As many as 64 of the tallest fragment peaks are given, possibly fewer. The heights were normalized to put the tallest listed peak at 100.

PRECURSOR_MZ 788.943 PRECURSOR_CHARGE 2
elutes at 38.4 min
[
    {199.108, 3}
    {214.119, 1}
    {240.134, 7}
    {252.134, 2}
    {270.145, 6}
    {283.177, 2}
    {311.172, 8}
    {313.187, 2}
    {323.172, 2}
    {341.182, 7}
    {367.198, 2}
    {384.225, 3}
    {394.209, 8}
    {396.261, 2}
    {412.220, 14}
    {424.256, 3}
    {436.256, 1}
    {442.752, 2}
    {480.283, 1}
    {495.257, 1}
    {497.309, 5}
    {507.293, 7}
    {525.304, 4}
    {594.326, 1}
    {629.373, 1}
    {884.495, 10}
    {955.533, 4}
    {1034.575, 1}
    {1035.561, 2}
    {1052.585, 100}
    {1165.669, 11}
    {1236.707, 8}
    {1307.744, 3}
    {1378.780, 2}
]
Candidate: TPAAALPAPSAAVAAAAR
Reliability: 0.90
Modifications: none | Monoisotopic mass: 1575.8733 Da | Bond coverage: 8 of 17 | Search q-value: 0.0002 | Protein match: Membrane protein insertase YidC (yidC, Q8KGG2) | Order not shown by the fragments: T1-P2, P9-A11, A12-R18
Peak labels: y12 = 1052.585, b5 = 412.220, y13 = 1165.669, y10 = 884.495, b5-H2O = 394.209, internal PAAA = 311.172, y14 = 1236.707, b4 = 341.182, internal PAA = 240.134, b6-H2O = 507.293, b3 = 270.145, a6 = 497.309, y11 = 955.533, b6 = 525.304, b2 = 199.108, a5 = 384.225, internal PAAAL = 424.256, y15 = 1307.744, y16 = 1378.780, b3-H2O = 252.134, y12-NH3 = 1035.561, b4-H2O = 323.172, y10++ = 442.752, a4 = 313.187, internal PAPSAA = 495.257, internal AAA = 214.119, y12-H2O = 1034.575, y7 = 629.373

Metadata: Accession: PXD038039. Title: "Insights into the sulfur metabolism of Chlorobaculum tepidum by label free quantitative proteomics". The sample derives from Chlorobaculum tepidum TLS. Sample conditions: material: extracellular sulfur globules; time: 40 hours post incubation. Protein digestion was performed with trypsin. Acquired with HCD fragmentation.